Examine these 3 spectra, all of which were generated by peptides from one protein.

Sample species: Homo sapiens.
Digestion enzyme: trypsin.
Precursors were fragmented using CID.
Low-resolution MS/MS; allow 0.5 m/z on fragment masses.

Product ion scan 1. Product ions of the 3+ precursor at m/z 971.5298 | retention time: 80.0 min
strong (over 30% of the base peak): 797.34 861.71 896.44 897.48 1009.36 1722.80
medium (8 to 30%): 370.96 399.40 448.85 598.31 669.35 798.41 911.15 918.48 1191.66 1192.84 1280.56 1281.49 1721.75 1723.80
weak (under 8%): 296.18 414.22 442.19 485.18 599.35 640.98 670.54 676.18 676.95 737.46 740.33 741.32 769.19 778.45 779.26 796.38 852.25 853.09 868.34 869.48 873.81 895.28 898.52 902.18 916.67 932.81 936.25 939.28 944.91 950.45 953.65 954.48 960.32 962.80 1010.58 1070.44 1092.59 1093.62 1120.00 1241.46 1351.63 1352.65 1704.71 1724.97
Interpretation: (tmt)-AIAIAAGVPVVPGTDAPITSLHEAHEF
Estimated probability: 0.99
Annotated peaks: 896.44: b8, 861.71: y16^2, 897.48: b8 M+1, 797.34: b7, 1009.36: y19^2, 1721.75: y16, 1191.66: b11, 798.41: b7 M+1, 911.15: y17^2, 669.35: b5, 1280.56: y11, 399.40: b7^2, 448.85: b8^2, 598.31: b4, 370.96: b6^2, 740.33: b6, 1092.59: b10, 670.54: b5 M+1, 769.19: y6, 960.32: y18^2, 676.18: y12^2, 1070.44: y9, 741.32: b6 M+1, 1351.63: y12, 599.35: b4 M+1, 414.22: b2

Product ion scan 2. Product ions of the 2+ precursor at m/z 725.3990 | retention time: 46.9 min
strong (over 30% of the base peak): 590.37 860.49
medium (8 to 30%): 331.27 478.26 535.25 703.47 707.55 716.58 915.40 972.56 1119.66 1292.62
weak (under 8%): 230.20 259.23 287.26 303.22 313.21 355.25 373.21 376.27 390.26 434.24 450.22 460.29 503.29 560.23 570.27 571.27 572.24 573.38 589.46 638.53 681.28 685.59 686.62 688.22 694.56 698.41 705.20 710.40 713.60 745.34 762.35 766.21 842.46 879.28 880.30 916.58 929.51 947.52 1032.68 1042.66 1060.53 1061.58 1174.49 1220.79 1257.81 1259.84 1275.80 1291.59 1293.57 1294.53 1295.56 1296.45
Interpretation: (tmt)-TFGPLDSLNTR
Estimated probability: 0.99
Annotated peaks: 590.37: y5, 860.49: b6, 716.58: p-H2O^2, 1119.66: y10, 972.56: y9, 535.25: b3, 478.26: b2, 915.40: y8, 331.27: b1, 947.52: b7, 1060.53: b8, 745.34: b5, 450.22: a2, 1275.80: b10, 705.20: y6, 1174.49: b9, 572.24: y5-H2O, 373.21: y3-NH3, 303.22: a1, 929.51: b7-H2O, 842.46: b6-H2O, 1257.81: b10-H2O, 460.29: b2-H2O, 916.58: y8 M+1, 390.26: y3, 1061.58: b8 M+1

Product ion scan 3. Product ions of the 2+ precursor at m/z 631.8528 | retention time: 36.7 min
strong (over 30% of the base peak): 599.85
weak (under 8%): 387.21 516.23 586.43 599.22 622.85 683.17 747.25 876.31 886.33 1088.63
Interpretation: (tmt)-M(ox)GLAEELVR
Estimated probability: 0.95
Annotated peaks: 516.23: y4, 622.85: p-H2O^2, 876.31: b6, 387.21: y3, 747.25: b5

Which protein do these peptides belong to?
Pyruvate carboxylase, mitochondrial (PC, P11498).

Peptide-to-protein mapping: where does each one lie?
AIAIAAGVPVVPGTDAPITSLHEAHEF (157-183), MGLAEELVR (724-732), TFGPLDSLNTR (1026-1036).

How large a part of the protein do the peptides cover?
Out of 1178 residues, 47; that is 4%.